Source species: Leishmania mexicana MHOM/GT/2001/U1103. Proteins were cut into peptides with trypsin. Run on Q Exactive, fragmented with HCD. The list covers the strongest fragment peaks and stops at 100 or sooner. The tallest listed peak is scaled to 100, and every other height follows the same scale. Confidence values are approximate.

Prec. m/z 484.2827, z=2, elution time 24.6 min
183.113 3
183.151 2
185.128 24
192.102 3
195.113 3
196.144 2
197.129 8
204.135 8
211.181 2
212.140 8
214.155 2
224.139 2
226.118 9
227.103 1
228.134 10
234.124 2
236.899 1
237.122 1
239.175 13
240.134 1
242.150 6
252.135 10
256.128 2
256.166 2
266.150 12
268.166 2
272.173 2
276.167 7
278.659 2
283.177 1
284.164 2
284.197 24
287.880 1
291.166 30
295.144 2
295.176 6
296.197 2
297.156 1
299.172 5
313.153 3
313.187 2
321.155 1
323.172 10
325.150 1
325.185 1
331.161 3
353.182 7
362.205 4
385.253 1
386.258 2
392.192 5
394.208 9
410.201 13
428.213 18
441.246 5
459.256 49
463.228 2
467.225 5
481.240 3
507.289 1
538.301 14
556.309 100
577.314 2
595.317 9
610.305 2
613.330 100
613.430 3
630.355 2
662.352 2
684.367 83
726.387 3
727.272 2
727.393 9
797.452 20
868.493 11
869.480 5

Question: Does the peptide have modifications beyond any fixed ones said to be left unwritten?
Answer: No.

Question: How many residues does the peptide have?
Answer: 11 residues in total.

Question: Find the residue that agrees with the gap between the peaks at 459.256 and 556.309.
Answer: Peak-to-peak difference 97.053; matches proline (P), residue mass 97.053.

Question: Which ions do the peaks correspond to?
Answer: 204.135 = y2; 291.166 = y3; 362.205 = y4; 459.256 = y5; 556.309 = y6; 278.659 = y6^2; 613.330 = y7; 684.367 = y8; 797.452 = y9; 868.493 = y10; 284.197 = b3; 441.246 = y5-H2O; 538.301 = y6-H2O; 595.317 = y7-H2O; 185.128 = internal AL; 195.113 = internal PP; 226.118 = internal AGP; 242.150 = internal LAG; 252.135 = internal GPP; 256.128 = internal PAS; 256.166 = internal ALA; 266.150 = internal PPA; 313.153 = internal PASG; 313.187 = internal ALAG; 323.172 = internal AGPP; 353.182 = internal PPAS; 410.201 = internal PPASG

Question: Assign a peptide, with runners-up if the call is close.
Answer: VALAGPPASGK (99%)

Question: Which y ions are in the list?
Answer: y2, y3, y4, y5, y6, y7, y8, y9 and y10.

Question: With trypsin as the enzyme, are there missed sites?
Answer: Zero.

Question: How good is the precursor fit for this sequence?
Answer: The calculated value is m/z 484.2822, and the resulting error is +1.0 ppm.